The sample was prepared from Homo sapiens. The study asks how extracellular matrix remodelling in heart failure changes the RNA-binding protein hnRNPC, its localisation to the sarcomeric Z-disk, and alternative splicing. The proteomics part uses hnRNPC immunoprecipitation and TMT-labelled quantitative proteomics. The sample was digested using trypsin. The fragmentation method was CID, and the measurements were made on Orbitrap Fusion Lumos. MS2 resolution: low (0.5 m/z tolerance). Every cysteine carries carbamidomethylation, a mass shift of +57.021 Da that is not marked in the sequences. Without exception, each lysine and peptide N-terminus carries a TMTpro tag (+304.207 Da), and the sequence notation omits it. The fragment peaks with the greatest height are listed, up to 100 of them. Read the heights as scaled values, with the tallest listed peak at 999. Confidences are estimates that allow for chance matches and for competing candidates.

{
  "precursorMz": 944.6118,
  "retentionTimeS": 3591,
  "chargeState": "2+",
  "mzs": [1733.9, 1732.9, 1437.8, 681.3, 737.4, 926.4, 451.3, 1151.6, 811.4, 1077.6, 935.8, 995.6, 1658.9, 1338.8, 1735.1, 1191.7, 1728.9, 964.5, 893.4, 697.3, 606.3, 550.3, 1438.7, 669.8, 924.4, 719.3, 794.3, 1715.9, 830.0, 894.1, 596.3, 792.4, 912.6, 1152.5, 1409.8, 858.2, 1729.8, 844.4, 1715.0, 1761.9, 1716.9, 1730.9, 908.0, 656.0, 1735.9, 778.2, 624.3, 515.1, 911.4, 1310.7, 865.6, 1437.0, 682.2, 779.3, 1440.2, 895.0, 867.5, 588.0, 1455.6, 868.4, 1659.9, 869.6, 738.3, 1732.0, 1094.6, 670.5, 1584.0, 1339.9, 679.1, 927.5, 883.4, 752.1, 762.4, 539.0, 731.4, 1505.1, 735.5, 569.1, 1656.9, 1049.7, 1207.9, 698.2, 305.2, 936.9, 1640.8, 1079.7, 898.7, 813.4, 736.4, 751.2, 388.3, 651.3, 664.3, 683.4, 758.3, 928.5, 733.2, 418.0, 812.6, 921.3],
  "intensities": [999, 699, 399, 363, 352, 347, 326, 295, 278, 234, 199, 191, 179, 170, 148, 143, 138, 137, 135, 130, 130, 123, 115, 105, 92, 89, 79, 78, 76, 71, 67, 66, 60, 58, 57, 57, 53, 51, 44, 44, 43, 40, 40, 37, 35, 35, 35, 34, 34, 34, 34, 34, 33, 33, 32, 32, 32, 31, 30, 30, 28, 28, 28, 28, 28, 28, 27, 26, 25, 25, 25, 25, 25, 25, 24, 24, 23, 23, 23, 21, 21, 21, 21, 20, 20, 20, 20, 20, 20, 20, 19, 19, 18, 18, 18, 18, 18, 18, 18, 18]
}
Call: KGVAINFVK (99%)
Intensity explained: 43%; Cleavages seen: 8 of 8; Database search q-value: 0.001; From protein: Eukaryotic initiation factor 4A-III (EIF4A3, P38919); Residues: 374-382; Neutral mass: 1887.209 Da; Order taken from the database: none
Ions assigned: 451.3 [y1], 550.3 [y2], 697.3 [y3], 811.4 [y4], 924.4 [y5], 995.6 [y6], 1094.6 [y7], 1151.6 [y8], 737.4 [b1], 893.4 [b3], 964.5 [b4], 1077.6 [b5], 1191.7 [b6], 1338.8 [b7], 669.8 [b7++], 1437.8 [b8], 719.3 [b8++], 865.6 [a3], 1049.7 [a5], 1310.7 [a7], 1409.8 [a8], 935.8 [p-H2O++], 698.2 [y3 13C], 738.3 [b1 13C], 1152.5 [y8 13C], 1339.9 [b7 13C], 1438.7 [b8 13C]